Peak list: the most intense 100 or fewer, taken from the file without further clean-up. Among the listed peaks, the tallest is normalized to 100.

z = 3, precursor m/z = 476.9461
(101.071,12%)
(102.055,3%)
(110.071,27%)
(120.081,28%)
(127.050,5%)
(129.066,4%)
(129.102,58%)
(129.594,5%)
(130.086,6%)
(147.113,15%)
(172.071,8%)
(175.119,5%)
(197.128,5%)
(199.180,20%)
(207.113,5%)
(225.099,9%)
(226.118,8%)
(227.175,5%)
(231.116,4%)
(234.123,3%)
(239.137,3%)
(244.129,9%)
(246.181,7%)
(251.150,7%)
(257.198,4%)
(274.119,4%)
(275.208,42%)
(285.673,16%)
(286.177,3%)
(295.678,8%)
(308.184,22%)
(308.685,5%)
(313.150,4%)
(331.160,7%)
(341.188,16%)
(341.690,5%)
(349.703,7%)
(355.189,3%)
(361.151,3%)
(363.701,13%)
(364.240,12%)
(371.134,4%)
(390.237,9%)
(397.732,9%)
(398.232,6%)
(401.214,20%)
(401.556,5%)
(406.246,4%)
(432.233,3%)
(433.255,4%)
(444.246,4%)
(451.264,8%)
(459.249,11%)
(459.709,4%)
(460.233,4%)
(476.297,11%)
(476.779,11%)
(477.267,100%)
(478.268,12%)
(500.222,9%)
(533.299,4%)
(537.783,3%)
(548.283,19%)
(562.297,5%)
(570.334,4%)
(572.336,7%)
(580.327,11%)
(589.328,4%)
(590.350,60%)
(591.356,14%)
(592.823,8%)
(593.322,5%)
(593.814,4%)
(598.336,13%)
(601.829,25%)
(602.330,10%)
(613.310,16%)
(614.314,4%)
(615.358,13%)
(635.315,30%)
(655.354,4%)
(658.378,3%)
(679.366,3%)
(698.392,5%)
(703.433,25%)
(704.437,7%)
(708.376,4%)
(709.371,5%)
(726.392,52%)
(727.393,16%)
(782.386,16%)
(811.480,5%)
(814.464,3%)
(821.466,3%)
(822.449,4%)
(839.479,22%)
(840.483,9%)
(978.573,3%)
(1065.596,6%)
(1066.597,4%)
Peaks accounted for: y_5 = 590.35; y_1-H2O = 129.10; b_6 = 726.39; y_2 = 275.21; Imm-F = 120.08; Imm-H = 110.07; y_6 = 703.43; y_10²⁺ = 601.83; b_7 = 839.48; a_2 = 199.18; b_6 iso1 = 727.39; y_1 = 147.11; y_5 iso1 = 591.36; b_6²⁺ = 363.70; b_5 = 598.34; Imm-Q = 101.07; b_3 = 364.24; b_5-H2O = 580.33; y_4-H2O = 459.25; y_10²⁺ iso1 = 602.33; b_7 iso1 = 840.48; int. HSFQ = 500.22; y_3 = 390.24; int. DK = 244.13; int. HS = 225.10; b_4 = 451.26; y_5²⁺ = 295.68; y_10-H2O²⁺ = 592.82; int. SDK = 331.16; y_6 iso1 = 704.44; y_5-H2O = 572.34; int. LH = 251.15; y_1-NH3 = 130.09; y_9 = 1065.60; y_10³⁺ = 401.56; y_10-H2O²⁺ iso1 = 593.32; b_2 = 227.18; y_2-NH3²⁺ = 129.59; b_6-NH3 = 709.37; a_7 = 811.48; int. LSDK = 444.25; y_2-H2O = 257.20; y_9 iso1 = 1066.60; int. SDK-H2O = 313.15; y_4-NH3 = 460.23; b_7-NH3 = 822.45; b_6-H2O = 708.38; b_4-H2O = 433.26; y_9²⁺ = 533.30; y_11²⁺ = 658.38; y_4²⁺ = 239.14; b_7-H2O = 821.47; y_7-NH3 = 814.46; y_8 = 978.57; b_6-NH3²⁺ = 355.19
Leading candidate: LLHSFQLLSDKK (prob. 99%)
Molecular formula: C66H109N17O18
Calculated mass: 1427.8136 Da
Protein match: Ribosome-binding ATPase YchF (ychF, B2UNH1)
Protein's organism: Akkermansia muciniphila
Observed mass: 1427.816 Da

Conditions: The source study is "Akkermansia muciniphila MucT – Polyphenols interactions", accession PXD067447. Material from Akkermansia muciniphila ATCC BAA-835 was analysed. Experimental condition: strain: MucT (ATCC BAA-835); material: cells; medium: basal medium; treatment: vehicle control; time: 21 h. Protein cleavage by trypsin. How were the spectra acquired? On Orbitrap Exploris 480, using HCD.